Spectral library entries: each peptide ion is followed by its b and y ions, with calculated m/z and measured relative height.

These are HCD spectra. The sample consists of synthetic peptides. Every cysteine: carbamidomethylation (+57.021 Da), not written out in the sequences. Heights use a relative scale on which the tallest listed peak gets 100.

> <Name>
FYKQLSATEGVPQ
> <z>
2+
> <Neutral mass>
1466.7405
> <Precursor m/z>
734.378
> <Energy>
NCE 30
mz          I(rel) (%)  Annotation
-----------------------------------
147.076     11          y1
244.129     100         y2
567.293     2           b4
680.377     2           b5
838.446     1           b7
1125.557    3           b10
1224.626    7           b11

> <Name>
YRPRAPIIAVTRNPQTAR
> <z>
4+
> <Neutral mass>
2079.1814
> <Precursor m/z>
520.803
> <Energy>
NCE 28
mz          I(rel) (%)  Annotation
-----------------------------------
557.310     100         y10++
587.680     100         y16+++
613.852     50          y11++
636.031     50          b17+++

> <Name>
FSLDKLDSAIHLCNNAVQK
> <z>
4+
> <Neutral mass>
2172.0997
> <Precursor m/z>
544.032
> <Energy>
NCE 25
mz          I(rel) (%)  Annotation
-----------------------------------
147.113     3           y1
235.108     11          b2
275.171     2           y2
374.240     2           y3
445.277     2           y4
473.742     1           y8++
542.272     3           y9++
570.970     4           y15+++
576.951     1           b15+++
598.814     2           y10++
609.312     10          y16+++
614.322     2           b11++
634.332     2           y11++
647.007     52          y17+++
673.363     2           y6
676.018     79          y18+++
676.339     100         b18+++
677.848     6           y12++
735.362     9           y13++
791.904     7           y14++
833.393     3           y7
855.951     2           y15++
864.922     2           b15++
900.441     2           b16++
913.465     1           y16++
946.477     2           y8

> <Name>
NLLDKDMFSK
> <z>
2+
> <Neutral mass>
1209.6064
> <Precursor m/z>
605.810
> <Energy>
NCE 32
mz          I(rel) (%)  Annotation
-----------------------------------
147.113     24          y1
228.134     79          b2
234.145     41          y2
341.218     23          b3
381.213     18          y3
435.705     6           y7++
456.245     5           b4
492.247     39          y8++
512.254     28          y4
548.789     31          y9++
627.281     24          y5
699.367     12          b6
755.376     34          y6
830.408     7           b7
870.403     80          y7
977.476     5           b8
983.487     100         y8
1064.508    3           b9
1096.571    2           y9

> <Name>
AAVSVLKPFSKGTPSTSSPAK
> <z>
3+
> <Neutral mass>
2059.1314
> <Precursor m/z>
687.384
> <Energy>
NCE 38
mz          I(rel) (%)  Annotation
-----------------------------------
143.081     61          b2
147.113     43          y1
218.150     16          y2
242.150     29          b3
315.203     100         y3
329.182     26          b4
387.703     14          y8++
402.235     25          y4
428.250     8           b5
489.267     16          y5
541.334     3           b6
574.301     8           y12++
590.314     20          y6
647.836     7           y13++
677.346     22          y7
696.362     37          y14++
760.409     12          y15++
774.399     93          y8
875.447     12          y9
910.002     8           y18++
932.468     45          y10
959.536     2           y19++
1060.563    14          y11
1147.595    17          y12
1294.664    7           y13
1391.717    42          y14
1519.812    2           y15

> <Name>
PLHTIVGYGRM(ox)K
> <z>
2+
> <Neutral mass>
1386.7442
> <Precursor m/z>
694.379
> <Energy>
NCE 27
mz          I(rel) (%)  Annotation
-----------------------------------
348.203     20          b3
449.251     20          b4
562.335     30          b5
589.311     100         y10++
661.403     30          b6
670.334     10          y5
727.356     50          y6
826.424     60          y7
939.508     30          y8
1040.556    40          y9